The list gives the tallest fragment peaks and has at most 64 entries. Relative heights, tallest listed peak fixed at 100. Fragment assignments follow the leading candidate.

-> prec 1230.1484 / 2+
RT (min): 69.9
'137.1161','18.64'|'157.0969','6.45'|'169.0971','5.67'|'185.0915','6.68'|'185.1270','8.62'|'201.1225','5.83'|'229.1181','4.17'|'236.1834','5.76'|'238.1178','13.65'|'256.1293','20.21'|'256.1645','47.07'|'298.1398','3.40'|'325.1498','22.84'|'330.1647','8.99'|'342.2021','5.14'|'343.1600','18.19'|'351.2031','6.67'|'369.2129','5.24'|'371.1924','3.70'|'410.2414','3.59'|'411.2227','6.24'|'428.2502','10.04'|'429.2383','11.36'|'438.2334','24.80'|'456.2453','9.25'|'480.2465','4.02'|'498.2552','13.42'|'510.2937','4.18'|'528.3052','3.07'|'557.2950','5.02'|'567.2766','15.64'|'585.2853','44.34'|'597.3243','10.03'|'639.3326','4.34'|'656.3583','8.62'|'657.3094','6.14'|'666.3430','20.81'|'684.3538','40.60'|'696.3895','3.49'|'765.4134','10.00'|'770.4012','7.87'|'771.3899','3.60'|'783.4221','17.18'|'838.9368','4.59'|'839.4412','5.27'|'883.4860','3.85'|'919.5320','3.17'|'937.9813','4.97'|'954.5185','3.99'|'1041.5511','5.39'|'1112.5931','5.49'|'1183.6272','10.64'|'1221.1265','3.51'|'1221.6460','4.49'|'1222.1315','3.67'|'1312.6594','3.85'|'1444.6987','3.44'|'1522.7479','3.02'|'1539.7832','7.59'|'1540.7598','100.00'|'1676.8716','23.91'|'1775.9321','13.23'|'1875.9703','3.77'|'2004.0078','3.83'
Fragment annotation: [(185.1270, "y_1+"), (256.1645, "y_2+"), (371.1924, "y_3+"), (657.3094, "y_6+"), (770.4012, "y_7+"), (883.4860, "y_8+"), (954.5185, "y_9+"), (1041.5511, "y_10+"), (1112.5931, "y_11+"), (1183.6272, "y_12+"), (1312.6594, "y_13+"), (1540.7598, "y_15+"), (1676.8716, "y_16+"), (838.9368, "y_16++"), (1775.9321, "y_17+"), (185.0915, "b_2+"), (256.1293, "b_3+"), (343.1600, "b_4+"), (456.2453, "b_5+"), (585.2853, "b_6+"), (684.3538, "b_7+"), (783.4221, "b_8+"), (919.5320, "b_9+"), (1522.7479, "y_15-H2O+"), (238.1178, "b_3-H2O+"), (325.1498, "b_4-H2O+"), (438.2334, "b_5-H2O+"), (567.2766, "b_6-H2O+"), (666.3430, "b_7-H2O+"), (765.4134, "b_8-H2O+"), (157.0969, "a_2+"), (428.2502, "a_5+"), (557.2950, "a_6+"), (656.3583, "a_7+"), (1221.6460, "parent-NH3++"), (169.0971, "internal PA"), (201.1225, "internal SI"), (229.1181, "internal EV"), (236.1834, "internal VK(+8)"), (330.1647, "internal SIE"), (342.2021, "internal IEV"), (369.2129, "internal PASI"), (498.2552, "internal PASIE"), (597.3243, "internal PASIEV"), (839.4412, "y_16++ isotope")]
Suggested sequence: SPASIEVVK(+8)PMEAASAILSQADAR(+10)
Assignment confidence: high, 99%
Close rivals: none found
Monoisotopic mass: 2458.2856 Da; Matched intensity: 86%; Cleavages seen: 19 of 23; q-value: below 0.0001; Protein match: Guanine nucleotide-binding protein-like 3 (GNL3, Q9BVP2); Residues: 324-347; Precursor neutral mass: 2458.282 Da; Order not fixed by the main ion series: S1-P2, P10-M11, S19-A21

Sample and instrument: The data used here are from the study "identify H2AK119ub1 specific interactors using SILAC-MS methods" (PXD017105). The biological material was derived from Homo sapiens. The sample: strain: HEK293T; material: nuclear extract pull-down; extract: mononucleosome pull-down, in-gel digest; bait: H2AK119ub1 mononucleosome and unmodified H2A mononucleosome mixed. The peptides result from digestion with trypsin. Acquired on Q Exactive with HCD.